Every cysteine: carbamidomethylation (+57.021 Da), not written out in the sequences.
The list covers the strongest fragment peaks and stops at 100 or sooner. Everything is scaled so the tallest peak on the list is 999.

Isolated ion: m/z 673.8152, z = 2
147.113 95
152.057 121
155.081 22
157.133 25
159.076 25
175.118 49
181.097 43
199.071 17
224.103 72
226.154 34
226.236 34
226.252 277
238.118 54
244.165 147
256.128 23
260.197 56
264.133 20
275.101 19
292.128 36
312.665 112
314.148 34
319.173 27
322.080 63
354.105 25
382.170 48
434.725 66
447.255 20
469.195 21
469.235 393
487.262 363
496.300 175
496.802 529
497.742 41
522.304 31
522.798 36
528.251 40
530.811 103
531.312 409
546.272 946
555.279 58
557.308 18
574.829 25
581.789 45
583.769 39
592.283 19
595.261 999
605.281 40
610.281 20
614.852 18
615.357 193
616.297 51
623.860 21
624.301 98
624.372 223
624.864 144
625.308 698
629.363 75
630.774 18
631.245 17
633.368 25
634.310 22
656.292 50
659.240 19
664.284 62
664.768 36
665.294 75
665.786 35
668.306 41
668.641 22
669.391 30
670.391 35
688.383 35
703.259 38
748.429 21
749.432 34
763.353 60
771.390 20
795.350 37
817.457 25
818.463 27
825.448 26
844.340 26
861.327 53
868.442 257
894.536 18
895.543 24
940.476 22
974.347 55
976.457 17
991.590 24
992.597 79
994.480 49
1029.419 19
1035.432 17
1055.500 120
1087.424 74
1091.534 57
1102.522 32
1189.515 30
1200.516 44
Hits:
1. YQDDHGEEILK (probable)
PTMs: none | Formula: C58H87N15O22 | Theoretical neutral mass: 1345.6150 Da | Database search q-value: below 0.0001 | Neutral mass: 1345.616 Da | Stretches of unproven order: G6-E8
Assignments: [(147.11, "y1"), (260.20, "y2"), (688.38, "y6"), (825.45, "y7"), (940.48, "y8"), (1055.50, "y9"), (528.25, "y9²⁺"), (592.28, "y10²⁺"), (292.13, "b2"), (659.24, "b5"), (974.35, "b8"), (1087.42, "b9"), (1200.52, "b10"), (583.77, "y10-NH3²⁺"), (275.10, "b2-NH3"), (264.13, "a2"), (631.25, "a5"), (665.29, "prec-NH3²⁺")]

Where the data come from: Taxon: Arabidopsis thaliana. Sample conditions: strain: Col-0; genotype: wild type; material: root; treatment: abscisic acid (ABA); dose: 50 µM; time: 0 min; extract: phosphopeptide enrichment (HAMMOC). Proteolysis: trypsin. Peptides were fragmented with HCD and the spectra were recorded on Q Exactive.